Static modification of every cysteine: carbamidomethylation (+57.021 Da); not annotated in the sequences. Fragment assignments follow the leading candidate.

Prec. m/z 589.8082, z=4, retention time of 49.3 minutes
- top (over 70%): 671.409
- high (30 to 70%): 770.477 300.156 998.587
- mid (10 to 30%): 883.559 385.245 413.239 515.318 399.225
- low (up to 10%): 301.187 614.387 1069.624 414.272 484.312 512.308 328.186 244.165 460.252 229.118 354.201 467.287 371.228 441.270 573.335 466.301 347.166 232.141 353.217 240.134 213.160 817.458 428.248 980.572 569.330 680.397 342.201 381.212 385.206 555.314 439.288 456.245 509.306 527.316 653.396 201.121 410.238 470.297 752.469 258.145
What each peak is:
232.14 → y2
347.17 → y3
460.25 → y4
573.34 → y5
817.46 → y7
Potential peptides:
1) TFEKPSPIQSHTWPFLLDGR 0.90
Elemental formula: C110H162N28O30; Calculated mass: 2355.2012 Da; Error: +1.1 ppm; Share of listed intensity explained: 3%; Cleavages seen: 5 of 19; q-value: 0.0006; Precursor neutral mass: 2355.204 Da

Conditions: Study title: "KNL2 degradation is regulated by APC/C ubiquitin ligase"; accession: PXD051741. The sample originates from Arabidopsis thaliana. The sample: extract: IgG bead affinity purification, in-gel tryptic digest. Peptides were generated by digestion with trypsin. The mass spectrometer was maXis.